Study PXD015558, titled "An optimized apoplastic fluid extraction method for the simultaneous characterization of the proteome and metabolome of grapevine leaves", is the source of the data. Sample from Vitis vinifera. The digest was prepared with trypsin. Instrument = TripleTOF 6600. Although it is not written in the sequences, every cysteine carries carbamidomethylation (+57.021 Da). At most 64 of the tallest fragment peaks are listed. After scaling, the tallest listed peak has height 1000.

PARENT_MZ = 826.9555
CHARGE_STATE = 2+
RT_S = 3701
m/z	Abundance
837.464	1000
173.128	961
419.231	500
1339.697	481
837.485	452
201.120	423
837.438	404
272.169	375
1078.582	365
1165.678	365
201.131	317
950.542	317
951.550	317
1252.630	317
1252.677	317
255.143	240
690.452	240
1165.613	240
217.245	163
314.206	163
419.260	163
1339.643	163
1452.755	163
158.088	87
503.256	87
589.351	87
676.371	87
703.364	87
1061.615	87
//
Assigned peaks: y2 +PR = 272.169, y3 +F = 419.231, y5 +GI = 589.351, y7 +FT = 837.464, y8 +I = 950.542, y9 +Q = 1078.582, y10 +S = 1165.613, y11 +S = 1252.677, y12 +S = 1339.697, y13 +L = 1452.755, b2 +SL = 201.120, b3 +L = 314.206, b7 = 703.364, y1-NH3 = 158.088, y2-NH3 = 255.143, y9-NH3 = 1061.615, a2 = 173.128, y8 M+1 = 951.550
Rank 1: SLLSSSQIFTGIFPR
ID confidence: secure
Mods: none
Molecular formula: C76H121N19O22
Calculated monoisotopic mass: 1651.8934 Da
Precursor error: +1.9 ppm
Explained intensity: 69%
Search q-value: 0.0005
Measured neutral mass: 1651.896 Da
Residues whose order the peaks leave open: S1-L2, F9-T10, G11-I12, P14-R15